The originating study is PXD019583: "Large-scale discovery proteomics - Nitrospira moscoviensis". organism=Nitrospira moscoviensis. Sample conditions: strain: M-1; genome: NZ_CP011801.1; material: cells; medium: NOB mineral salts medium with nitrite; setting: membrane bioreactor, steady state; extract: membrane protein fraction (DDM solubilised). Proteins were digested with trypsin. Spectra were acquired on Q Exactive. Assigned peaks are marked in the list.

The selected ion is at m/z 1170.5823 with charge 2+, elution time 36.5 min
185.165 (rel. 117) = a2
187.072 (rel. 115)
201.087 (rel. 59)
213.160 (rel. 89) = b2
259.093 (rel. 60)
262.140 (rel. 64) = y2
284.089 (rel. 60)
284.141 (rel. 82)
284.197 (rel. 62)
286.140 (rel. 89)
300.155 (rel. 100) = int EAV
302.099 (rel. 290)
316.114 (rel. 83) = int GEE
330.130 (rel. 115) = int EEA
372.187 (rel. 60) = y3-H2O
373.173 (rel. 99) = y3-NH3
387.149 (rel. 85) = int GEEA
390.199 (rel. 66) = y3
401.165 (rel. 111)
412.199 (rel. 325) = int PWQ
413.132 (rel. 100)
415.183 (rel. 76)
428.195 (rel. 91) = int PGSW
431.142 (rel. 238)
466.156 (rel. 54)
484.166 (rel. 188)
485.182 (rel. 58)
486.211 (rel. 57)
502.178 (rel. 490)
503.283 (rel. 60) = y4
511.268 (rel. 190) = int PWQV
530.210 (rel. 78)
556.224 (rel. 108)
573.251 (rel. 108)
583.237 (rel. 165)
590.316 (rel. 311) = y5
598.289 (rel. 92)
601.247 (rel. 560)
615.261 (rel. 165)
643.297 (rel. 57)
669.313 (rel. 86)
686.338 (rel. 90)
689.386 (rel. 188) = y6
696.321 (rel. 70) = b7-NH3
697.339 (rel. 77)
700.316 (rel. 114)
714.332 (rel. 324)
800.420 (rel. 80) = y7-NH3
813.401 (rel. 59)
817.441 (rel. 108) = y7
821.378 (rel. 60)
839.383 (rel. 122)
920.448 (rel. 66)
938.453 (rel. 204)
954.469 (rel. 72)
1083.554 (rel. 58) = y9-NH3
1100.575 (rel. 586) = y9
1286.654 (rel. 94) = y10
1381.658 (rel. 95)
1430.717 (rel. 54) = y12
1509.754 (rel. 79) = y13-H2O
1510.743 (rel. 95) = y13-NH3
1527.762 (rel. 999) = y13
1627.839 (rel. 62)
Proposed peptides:
1. IVNGEEAVPGSWPWQVSLQDK with an M+1 precursor (90%)
Molecular formula: C106H159N27O33
Neutral mass: 2339.150 Da (M+1 peak)
Stretches of unproven order: I1-V2, N3-V8, G10-S11, P13-W14, D20-K21